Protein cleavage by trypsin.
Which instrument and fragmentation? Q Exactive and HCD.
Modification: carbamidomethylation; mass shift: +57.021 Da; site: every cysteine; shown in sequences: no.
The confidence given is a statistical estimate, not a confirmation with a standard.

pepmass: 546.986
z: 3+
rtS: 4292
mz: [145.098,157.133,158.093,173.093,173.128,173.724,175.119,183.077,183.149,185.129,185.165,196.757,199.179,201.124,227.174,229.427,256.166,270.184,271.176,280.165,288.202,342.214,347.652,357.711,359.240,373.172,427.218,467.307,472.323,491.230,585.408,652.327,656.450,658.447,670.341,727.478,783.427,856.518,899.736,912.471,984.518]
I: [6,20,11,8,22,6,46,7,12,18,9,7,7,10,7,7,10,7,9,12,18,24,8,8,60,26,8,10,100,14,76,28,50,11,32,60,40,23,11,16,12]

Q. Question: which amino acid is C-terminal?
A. R, that is, arginine.

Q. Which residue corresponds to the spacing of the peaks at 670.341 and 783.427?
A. The interval measures 113.086 and matches leucine or isoleucine (L/I), residue mass 113.084.

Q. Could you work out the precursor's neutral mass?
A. With 1.00728 as the proton mass, (m/z − 1.00728) × 3 = 1637.936 Da.

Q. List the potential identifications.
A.
1. KEDPLSLEAALIAIR (99%)

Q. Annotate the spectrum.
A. 175.119 -> y1, 288.202 -> y2, 359.240 -> y3, 472.323 -> y4, 585.408 -> y5, 656.450 -> y6, 727.478 -> y7, 856.518 -> y8, 373.172 -> b3, 670.341 -> b6, 783.427 -> b7, 912.471 -> b8, 158.093 -> y1-NH3, 271.176 -> y2-NH3, 342.214 -> y3-NH3, 652.327 -> b6-H2O, 157.133 -> int. AL-CO, 173.128 -> int. LS-CO, 185.129 -> int. AL, 199.179 -> int. LI-CO, 201.124 -> int. LS, 227.174 -> int. LI, 256.166 -> int. AAL

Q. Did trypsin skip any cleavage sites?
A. missed=1; after K1.

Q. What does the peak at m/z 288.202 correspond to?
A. m/z 288.202 is identified as y2, representing the last 2 residues (IR), charge 1+.

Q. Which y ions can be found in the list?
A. y1, y2, y3, y4, y5, y6, y7 and y8.

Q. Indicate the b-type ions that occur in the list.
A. b3, b6, b7 and b8.